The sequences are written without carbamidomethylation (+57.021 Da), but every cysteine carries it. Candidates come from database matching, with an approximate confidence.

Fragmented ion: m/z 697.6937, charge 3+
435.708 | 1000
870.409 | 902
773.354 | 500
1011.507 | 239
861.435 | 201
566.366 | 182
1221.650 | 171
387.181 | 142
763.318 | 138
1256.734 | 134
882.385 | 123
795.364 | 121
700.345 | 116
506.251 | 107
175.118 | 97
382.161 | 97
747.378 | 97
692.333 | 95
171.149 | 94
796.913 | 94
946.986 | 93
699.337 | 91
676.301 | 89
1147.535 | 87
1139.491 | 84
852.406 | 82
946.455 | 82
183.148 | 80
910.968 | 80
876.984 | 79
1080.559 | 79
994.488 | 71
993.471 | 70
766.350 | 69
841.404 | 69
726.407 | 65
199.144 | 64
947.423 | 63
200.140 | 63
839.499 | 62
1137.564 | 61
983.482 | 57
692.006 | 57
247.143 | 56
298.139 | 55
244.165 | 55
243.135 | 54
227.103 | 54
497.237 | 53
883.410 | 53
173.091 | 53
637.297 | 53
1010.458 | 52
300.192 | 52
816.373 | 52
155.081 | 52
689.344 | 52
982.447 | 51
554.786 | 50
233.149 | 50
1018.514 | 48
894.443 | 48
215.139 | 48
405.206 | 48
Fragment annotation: [(175.12, "y_1 +R"), (676.30, "y_5"), (773.35, "y_6 +P"), (387.18, "y_6++"), (870.41, "y_7 +P"), (435.71, "y_7++"), (983.48, "y_8 +L"), (1080.56, "y_9 +P"), (1137.56, "y_10 +G"), (946.46, "y_17++"), (200.14, "b_2 +AK"), (841.40, "b_8"), (1011.51, "b_10 +LG"), (506.25, "b_10++"), (554.79, "b_11++ +P"), (1221.65, "b_12 +L"), (894.44, "b_17++"), (852.41, "y_7-H2O"), (994.49, "b_10-NH3"), (692.01, "p-NH3+++"), (155.08, "int GP")]
Ranked matches:
  AKTPVDNDLGPLPPGWEER [high]
PTMs: none
Calculated monoisotopic mass: 2090.0433 Da
Explained intensity: 54%
Measured neutral mass: 2090.059 Da
Residues the ladder does not order: A1-K2, T3-D8, G15-E17

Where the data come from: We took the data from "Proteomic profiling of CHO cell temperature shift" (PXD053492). Biological source: Cricetulus griseus. Experimental condition: strain: CHO-K1 (monoclonal antibody producing); material: cells; medium: SFM-II; treatment: temperature shift to 31 °C. Peptides were produced with trypsin as the protease. Fragmentation: HCD; instrument: Orbitrap Eclipse.